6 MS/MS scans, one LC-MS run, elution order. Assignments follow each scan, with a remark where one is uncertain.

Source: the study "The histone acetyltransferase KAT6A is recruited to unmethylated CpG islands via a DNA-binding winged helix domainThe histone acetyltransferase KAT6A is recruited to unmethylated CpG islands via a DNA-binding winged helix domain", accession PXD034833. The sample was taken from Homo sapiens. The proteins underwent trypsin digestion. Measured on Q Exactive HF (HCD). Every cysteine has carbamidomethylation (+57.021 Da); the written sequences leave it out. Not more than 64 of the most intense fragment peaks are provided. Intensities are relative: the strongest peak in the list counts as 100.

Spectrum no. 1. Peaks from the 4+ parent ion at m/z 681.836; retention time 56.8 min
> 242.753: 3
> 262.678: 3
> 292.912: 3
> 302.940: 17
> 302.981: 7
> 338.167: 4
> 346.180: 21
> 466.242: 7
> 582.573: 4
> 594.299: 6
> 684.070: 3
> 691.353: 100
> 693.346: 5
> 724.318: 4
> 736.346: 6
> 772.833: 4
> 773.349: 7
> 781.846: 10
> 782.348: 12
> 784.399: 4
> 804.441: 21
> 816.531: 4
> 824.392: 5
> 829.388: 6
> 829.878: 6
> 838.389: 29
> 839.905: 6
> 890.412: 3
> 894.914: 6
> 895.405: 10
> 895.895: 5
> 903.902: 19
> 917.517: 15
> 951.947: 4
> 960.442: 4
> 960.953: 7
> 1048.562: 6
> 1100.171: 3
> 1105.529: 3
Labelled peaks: 691.35 y5; 838.39 b13^2; 346.18 y5^2; 804.44 y6; 903.90 b14^2; 917.52 y7; 782.35 b12^2 13C; 781.85 b12^2; 466.24 y3; 1048.56 y8; 594.30 y4; 829.88 b13-NH3^2; 829.39 b13-H2O^2; 960.44 b15^2
Best match: EKHCQQKYNVSCIMILPQYQR picked at isotope +1, probability 90%
PTMs: only the fixed ones | Elemental formula: C117H187N35O34S3 | Share of listed intensity explained: 67% | Bond coverage: 7 of 20 | From protein: Histone acetyltransferase KAT6A (KAT6A, Q92794) | Neutral mass: 2723.315 Da (M+1 peak)

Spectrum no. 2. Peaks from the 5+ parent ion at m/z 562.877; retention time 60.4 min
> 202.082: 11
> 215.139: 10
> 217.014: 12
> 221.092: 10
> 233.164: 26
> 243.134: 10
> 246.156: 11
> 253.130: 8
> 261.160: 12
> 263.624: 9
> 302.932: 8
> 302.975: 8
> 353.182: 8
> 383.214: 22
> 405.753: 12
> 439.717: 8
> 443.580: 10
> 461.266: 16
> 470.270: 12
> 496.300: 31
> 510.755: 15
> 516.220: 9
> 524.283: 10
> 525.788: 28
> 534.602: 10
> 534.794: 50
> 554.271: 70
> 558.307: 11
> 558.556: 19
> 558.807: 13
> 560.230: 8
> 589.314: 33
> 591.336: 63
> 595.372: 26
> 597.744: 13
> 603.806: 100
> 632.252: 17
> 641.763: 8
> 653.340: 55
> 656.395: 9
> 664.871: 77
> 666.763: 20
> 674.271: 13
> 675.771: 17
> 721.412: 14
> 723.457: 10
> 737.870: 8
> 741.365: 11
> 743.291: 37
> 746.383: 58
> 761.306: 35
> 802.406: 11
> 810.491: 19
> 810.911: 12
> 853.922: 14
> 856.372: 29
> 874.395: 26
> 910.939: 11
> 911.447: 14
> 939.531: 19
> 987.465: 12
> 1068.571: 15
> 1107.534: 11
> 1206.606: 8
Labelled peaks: 664.87 y11^2; 591.34 y10^2; 534.79 y9^2; 496.30 y4; 525.79 y9-H2O^2; 595.37 y5; 383.21 y3; 939.53 y8; 810.49 y7; 632.25 b12-H2O^2; 675.77 b13-H2O^2; 461.27 y8-H2O^2; 1068.57 y9; 721.41 y12^2; 597.74 b11^2; 405.75 y7^2; 470.27 y8^2; 246.16 y2; 723.46 y6; 221.09 b2; 443.58 y11^3
Best match: YGFNSHQGTSDSSLFLEESKVLHAR picked at isotope +1, probability 98%
PTMs: none | Elemental formula: C123H185N35O41 | Share of listed intensity explained: 37% | Bond coverage: 13 of 24 | From protein: DBF4-type zinc finger-containing protein 2 (ZDBF2, Q9HCK1) | Neutral mass: 2809.349 Da (M+1 peak)

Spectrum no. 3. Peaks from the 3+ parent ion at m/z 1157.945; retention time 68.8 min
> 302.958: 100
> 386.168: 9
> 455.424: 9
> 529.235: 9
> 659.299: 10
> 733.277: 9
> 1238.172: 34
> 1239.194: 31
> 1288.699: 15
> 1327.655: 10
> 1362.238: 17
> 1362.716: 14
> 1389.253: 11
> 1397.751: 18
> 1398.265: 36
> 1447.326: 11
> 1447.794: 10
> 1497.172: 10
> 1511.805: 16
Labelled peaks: 1238.17 y23^2; 1397.75 y26^2; 1362.24 y25^2; 1511.81 y14; 1288.70 y24^2; 1389.25 y26-NH3^2; 659.30 b8-H2O; 386.17 b5-H2O
Best match: SSGTASSVAFTPLQGLEIVNPQAAEKKVAEANQK picked at isotope +1, probability 60%
Neutral mass: 3470.813 Da (M+1 peak)

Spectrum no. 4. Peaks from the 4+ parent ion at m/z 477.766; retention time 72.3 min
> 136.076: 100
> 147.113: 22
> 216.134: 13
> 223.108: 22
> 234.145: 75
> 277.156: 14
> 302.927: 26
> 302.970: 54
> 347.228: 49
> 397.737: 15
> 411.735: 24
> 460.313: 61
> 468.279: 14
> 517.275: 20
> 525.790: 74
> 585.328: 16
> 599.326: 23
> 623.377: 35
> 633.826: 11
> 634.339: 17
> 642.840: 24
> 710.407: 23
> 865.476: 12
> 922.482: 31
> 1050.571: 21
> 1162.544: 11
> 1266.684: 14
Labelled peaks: 136.08 immonium Y; 234.15 y2; 525.79 b9^2; 460.31 y4; 347.23 y3; 623.38 y5; 642.84 b11^2; 411.74 b7^2; 599.33 b10^2; 710.41 y6; 147.11 y1; 1050.57 b9; 517.28 b9-NH3^2; 468.28 b8^2; 277.16 internal YL; 216.13 y2-H2O
Best match: KGYGRFLIDFSYLLSK picked at isotope +1, probability 99%
PTMs: none | Elemental formula: C92H139N21O23 | Share of listed intensity explained: 72% | Bond coverage: 9 of 15 | From protein: Histone acetyltransferase KAT6A (KAT6A, Q92794) | Neutral mass: 1907.035 Da (M+1 peak)

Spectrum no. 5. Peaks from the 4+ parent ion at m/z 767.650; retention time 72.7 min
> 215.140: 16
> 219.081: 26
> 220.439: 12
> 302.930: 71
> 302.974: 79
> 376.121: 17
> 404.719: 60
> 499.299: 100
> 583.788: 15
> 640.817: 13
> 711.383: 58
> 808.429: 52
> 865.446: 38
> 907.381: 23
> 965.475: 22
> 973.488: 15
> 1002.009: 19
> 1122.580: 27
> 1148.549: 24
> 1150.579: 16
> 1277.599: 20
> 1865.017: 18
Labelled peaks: 499.30 y4; 404.72 y7^2; 711.38 y6; 808.43 y7; 865.45 y8; 1122.58 y11; 219.08 a2; 1148.55 b9; 907.38 b7; 1277.60 b10; 376.12 b3
Best match: DMELFRDIQEQALQKVGVTGPPDPQVR picked at isotope +1, probability 75%; alternatively DMELFRDIQEQALQ(deam)KVGVTGPPDPQVR, probability 5%; alternatively DMELFRDIQEQ(deam)ALQKVGVTGPPDPQVR, probability 5%
The extra dalton could be deamidation or an isotope peak.
From protein: Histone acetyltransferase KAT6A (KAT6A, Q92794) | Neutral mass: 3066.571 Da (M+1 peak)

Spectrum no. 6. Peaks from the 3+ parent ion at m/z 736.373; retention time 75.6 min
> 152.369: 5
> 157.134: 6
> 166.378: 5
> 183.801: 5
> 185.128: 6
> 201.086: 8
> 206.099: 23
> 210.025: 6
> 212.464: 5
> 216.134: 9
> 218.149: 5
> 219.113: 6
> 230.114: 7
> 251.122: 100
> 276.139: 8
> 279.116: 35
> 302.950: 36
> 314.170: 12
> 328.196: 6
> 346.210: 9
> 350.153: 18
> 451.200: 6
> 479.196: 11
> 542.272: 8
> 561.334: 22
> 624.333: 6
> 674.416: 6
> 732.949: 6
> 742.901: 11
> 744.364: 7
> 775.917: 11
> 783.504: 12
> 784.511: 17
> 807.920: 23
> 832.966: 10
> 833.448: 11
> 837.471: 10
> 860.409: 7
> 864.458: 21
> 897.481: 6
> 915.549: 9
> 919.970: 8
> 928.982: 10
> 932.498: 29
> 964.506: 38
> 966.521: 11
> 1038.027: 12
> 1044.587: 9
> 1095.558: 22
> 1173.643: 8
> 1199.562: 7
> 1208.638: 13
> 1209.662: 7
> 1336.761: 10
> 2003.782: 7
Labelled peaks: 251.12 a2; 964.51 y16^2; 279.12 b2; 932.50 y16-CH4SO^2; 807.92 y13^2; 1095.56 y9; 561.33 y5; 864.46 y14^2; 350.15 b3; 1208.64 y10; 314.17 internal AEI; 1038.03 y17^2; 966.52 y8; 775.92 y13-CH4SO^2; 479.20 b4; 928.98 y15^2; 1336.76 y11; 837.47 y7; 216.13 internal SK; 346.21 y3; 201.09 internal AE; 276.14 internal M(ox)K; 919.97 y15-H2O^2; 674.42 y6; 451.20 a4; 219.11 internal FA; 328.20 y3-H2O; 218.15 y2
Best match: MFAEIMM(ox)KIEEYISKQAK picked at isotope +1, probability 50%; alternatively MFAEIM(ox)MKIEEYISKQAK picked at isotope +1, probability 45%
The doubt is over which residue is modified.
From protein: U4/U6 small nuclear ribonucleoprotein Prp31 (PRPF31, Q8WWY3) | Neutral mass: 2206.097 Da (M+1 peak)